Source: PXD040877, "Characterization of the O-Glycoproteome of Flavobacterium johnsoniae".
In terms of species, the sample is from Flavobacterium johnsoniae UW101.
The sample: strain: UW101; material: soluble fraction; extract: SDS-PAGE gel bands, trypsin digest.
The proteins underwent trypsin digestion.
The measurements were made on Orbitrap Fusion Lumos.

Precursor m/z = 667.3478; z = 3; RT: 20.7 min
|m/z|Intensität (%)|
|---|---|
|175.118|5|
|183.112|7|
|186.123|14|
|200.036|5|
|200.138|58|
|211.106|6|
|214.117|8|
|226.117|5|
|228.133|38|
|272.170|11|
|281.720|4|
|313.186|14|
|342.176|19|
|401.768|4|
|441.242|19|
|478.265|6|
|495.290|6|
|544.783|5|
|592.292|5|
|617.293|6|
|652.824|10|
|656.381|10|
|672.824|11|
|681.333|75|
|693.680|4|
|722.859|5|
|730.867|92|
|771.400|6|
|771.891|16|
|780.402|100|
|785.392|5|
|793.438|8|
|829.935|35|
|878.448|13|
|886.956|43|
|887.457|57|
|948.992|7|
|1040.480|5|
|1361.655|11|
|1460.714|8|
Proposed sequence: NLNVVVGSEH[+57.0215]THGAQKPR
Chance of being right: 65%
Also possible: NLNVVVGSEHTH[+57.0215]GAQKPR (confidence 5%); something else (confidence 30%)
Observed mass: 1999.022 Da
Fragment ions for the leading candidate:
780.402  y14(2+)
730.867  y13(2+)
681.333  y12(2+)
200.138  a2
887.457  y16(2+) isotope
886.956  y16(2+)
228.133  b2
829.935  y15(2+)
342.176  b3
441.242  b4
771.891  y14-17(2+)
186.123  internal NV-28
313.186  internal NVV
878.448  y16-17(2+)
272.170  y2
1361.655  y12
652.824  y11(2+)
656.381  y6
1460.714  y13
793.438  y7
214.117  internal NV
771.400  y14-18(2+)
211.106  b2-17
544.783  y9(2+)
175.118  y1